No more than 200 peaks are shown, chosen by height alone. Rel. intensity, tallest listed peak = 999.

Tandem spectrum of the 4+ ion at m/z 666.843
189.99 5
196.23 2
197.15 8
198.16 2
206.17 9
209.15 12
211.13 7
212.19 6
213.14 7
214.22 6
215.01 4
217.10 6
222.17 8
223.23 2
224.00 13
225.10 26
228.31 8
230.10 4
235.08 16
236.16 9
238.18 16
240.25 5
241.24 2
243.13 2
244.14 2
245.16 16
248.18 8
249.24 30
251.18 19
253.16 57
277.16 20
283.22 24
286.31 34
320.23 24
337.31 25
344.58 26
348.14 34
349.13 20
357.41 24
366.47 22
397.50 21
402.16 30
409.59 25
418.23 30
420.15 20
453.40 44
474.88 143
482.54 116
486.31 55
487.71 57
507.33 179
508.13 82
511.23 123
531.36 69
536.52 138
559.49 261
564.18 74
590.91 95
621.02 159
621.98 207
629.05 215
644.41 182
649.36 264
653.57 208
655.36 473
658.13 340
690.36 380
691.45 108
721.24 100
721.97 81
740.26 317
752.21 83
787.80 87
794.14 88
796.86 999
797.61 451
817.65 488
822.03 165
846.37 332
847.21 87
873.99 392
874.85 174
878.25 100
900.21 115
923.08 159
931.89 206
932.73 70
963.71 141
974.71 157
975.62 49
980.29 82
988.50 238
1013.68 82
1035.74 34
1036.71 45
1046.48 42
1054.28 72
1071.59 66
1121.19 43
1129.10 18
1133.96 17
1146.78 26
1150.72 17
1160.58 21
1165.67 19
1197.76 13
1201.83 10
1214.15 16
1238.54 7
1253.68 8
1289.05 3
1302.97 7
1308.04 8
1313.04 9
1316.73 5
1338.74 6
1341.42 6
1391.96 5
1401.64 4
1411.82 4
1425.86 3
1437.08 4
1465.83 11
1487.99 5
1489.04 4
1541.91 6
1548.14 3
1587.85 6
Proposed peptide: GMVVHPSPGHYTNTLVNGLMYQIK(+8.01) (likely)
Observed mass: 2663.343 Da
Fragment annotation:
m/z 559.49: y4
m/z 621.02: y16^3+
m/z 644.41: y11^2+
m/z 690.36: y5
m/z 691.45: y5 M+1
m/z 740.26: b14^2+
m/z 752.21: y13^2+
m/z 796.86: b15^2+
m/z 846.37: b16^2+
m/z 931.89: b18^2+
m/z 974.71: y8
m/z 975.62: y8 M+1
m/z 1013.68: y18-H2O^2+

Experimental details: Taxonomy: Staphylococcus aureus subsp. aureus str. Newman. The sample: strain: Newman; material: cells; medium: chemically defined medium without methionine; treatment: methionine addition after methionine deprivation; dose: 10 mM methionine. Enzyme: trypsin. MS2 resolution: low (0.5 m/z tolerance).